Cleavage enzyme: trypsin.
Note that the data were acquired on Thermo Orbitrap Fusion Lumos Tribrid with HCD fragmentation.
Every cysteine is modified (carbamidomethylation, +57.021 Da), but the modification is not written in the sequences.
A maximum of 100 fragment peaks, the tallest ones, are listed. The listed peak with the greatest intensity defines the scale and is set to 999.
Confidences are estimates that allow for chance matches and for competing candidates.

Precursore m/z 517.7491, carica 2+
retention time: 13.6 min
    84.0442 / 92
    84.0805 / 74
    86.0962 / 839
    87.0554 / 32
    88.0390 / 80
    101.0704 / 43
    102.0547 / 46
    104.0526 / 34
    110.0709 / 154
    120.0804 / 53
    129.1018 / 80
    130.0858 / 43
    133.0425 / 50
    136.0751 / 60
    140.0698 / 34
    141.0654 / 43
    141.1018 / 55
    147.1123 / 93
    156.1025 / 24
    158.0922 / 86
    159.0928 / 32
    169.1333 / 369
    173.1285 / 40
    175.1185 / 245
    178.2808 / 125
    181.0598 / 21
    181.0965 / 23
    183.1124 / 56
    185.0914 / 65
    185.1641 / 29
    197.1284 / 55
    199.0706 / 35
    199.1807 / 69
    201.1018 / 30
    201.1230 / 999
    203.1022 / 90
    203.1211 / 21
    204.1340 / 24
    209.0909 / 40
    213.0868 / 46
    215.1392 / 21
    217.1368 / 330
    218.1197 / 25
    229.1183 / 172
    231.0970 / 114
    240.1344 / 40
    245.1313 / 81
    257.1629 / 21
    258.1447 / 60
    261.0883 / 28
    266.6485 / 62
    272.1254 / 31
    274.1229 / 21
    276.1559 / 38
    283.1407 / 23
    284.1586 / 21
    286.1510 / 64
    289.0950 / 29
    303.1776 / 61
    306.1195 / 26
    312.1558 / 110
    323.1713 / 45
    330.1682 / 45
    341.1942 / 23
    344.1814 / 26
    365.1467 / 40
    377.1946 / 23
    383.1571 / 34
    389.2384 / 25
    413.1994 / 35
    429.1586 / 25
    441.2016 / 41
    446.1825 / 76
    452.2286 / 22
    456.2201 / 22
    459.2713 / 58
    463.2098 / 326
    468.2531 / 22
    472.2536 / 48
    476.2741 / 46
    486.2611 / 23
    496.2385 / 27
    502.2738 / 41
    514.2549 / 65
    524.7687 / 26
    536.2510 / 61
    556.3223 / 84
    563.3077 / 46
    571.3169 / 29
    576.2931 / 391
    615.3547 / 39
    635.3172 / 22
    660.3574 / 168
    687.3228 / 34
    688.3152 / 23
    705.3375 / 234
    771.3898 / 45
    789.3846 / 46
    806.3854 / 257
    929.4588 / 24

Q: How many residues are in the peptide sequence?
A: Peptide length = 8 residues.

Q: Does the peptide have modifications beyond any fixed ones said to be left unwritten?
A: No reportable modification.

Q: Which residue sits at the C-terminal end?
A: Arginine [R].

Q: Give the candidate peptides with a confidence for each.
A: DLTEICQR
Reliability: near certain

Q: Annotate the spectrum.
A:
175.1185  y1
303.1776  y2
463.2098  y3
576.2931  y4
705.3375  y5
806.3854  y6
229.1183  b2
330.1682  b3
158.0922  y1-17
286.1510  y2-17
446.1825  y3-17
687.3228  y5-18
688.3152  y5-17
312.1558  b3-18
441.2016  b4-18
88.0390  a1
201.1230  a2
197.1284  int. LT-18
203.1022  int. TE-28
213.0868  int. TE-18
215.1392  int. LT
231.0970  int. TE
274.1229  int. IC
289.0950  int. CQ
344.1814  int. LTE
84.0442  E-18 immonium
86.0962  L/I immonium
101.0704  Q immonium
102.0547  E immonium
133.0425  C(cam) immonium

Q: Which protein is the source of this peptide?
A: Transitional endoplasmic reticulum ATPase (VCP, P55072), residues 686 to 693.